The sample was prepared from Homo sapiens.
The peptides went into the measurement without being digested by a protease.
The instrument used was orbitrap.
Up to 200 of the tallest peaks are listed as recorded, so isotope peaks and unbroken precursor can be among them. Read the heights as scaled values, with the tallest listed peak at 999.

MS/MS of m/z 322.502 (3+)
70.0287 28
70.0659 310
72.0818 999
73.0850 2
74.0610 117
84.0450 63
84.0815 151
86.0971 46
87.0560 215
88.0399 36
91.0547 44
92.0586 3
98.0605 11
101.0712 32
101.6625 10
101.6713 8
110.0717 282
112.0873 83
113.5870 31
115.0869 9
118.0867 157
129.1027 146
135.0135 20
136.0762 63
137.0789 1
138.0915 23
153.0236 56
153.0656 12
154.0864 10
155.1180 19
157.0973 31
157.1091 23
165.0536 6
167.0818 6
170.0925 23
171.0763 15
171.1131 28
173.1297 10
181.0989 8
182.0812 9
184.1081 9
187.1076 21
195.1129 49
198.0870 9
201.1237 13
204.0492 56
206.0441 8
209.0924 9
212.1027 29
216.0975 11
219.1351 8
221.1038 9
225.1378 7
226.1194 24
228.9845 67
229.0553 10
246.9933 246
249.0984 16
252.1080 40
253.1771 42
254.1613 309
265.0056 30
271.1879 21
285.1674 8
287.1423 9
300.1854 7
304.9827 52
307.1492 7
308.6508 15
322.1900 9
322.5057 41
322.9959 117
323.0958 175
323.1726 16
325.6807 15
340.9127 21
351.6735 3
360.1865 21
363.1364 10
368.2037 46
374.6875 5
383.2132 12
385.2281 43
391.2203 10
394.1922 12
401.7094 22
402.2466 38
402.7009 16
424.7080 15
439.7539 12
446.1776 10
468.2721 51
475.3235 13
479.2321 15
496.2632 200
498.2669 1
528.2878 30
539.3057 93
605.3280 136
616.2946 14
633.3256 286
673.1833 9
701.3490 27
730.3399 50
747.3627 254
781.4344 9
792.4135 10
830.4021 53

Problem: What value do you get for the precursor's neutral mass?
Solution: It comes to 964.484 Da, via (m/z − 1.00728) × 3.

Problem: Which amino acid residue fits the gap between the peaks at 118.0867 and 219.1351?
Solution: Gap: 101.0484 | Match: threonine (T) | Residue mass: 101.0477

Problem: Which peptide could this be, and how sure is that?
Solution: RPNQHNTV [high]

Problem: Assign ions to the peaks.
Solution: 118.0867 y1, 219.1351 y2, 254.1613 b2, 368.2037 b3, 496.2632 b4, 633.3256 b5, 747.3627 b6, 424.7080 b7^2+, 201.1237 y2-18, 479.2321 b4-17, 616.2946 b5-17, 308.6508 b5-17^2+, 730.3399 b6-17, 830.4021 b7-18, 605.3280 a5, 184.1081 internal-PN-28, 198.0870 internal-NT-18, 212.1027 internal-PN, 216.0975 internal-NT, 252.1080 internal-HN, 70.0659 P immonium, 72.0818 V immonium, 74.0610 T immonium, 84.0450 Q-17 immonium, 87.0560 N immonium, 101.0712 Q immonium, 110.0717 H immonium, 112.0873 R-17 immonium, 73.0850 V immonium iso1

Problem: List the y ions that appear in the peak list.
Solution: y1 and y2.

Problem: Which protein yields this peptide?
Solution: DNA primase small subunit (PRIM1, P49642), residues 87 to 94.

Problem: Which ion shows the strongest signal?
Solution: What appears at m/z 72.0818 is V immonium, namely the immonium ion of valine.